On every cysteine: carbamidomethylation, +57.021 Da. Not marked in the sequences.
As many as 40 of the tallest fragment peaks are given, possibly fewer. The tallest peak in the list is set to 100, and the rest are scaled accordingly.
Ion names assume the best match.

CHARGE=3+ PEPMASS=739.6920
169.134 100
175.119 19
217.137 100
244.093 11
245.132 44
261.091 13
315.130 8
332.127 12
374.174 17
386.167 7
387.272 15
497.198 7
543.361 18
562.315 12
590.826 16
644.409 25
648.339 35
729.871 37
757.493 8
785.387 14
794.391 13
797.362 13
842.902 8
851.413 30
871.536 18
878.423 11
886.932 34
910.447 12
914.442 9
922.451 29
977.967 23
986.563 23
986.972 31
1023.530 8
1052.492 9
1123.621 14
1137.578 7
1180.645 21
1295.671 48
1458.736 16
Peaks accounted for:
175.119: y1
217.137: a2
244.093: int. NE
245.132: b2
261.091: int. ME
315.130: int. ANE
332.127: int. MEA
374.174: b3
386.167: int. EAAN
387.272: y3
543.361: y5
562.315: y10++
590.826: y11++
644.409: y6
648.339: y12++
729.871: y13++
757.493: y7
785.387: y14-H2O++
794.391: y14++
842.902: y15-NH3++
851.413: y15++
871.536: y8
878.423: y16-NH3++
886.932: y16++
922.451: y17++
977.967: y18-H2O++
986.563: y9
986.972: y18++
1052.492: y19++
1123.621: y10
1180.645: y11
1295.671: y12
1458.736: y13
Assignment: LMEAANEYN(+0.98)GHDNLTGVLVR
Confidence in the match: confident, 99%
Mass error: +0.4 ppm
Matched intensity: 83%
Bonds covered: 17 of 19
Neutral mass: 2216.054 Da
Order not shown by the fragments: G16-V17, L18-V19

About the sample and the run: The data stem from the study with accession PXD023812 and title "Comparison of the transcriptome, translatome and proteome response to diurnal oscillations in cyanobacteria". Origin (species): Synechocystis sp. PCC 6803 substr. GT-I. Conditions of this sample: strain: PCC 6803 substrain GT-I; material: cells; medium: BG-11; setting: turbidostat photobioreactor, artificial day-night light regime, 7% CO2. The proteins had been digested by trypsin. Note that the data were acquired on Q Exactive HF with HCD fragmentation.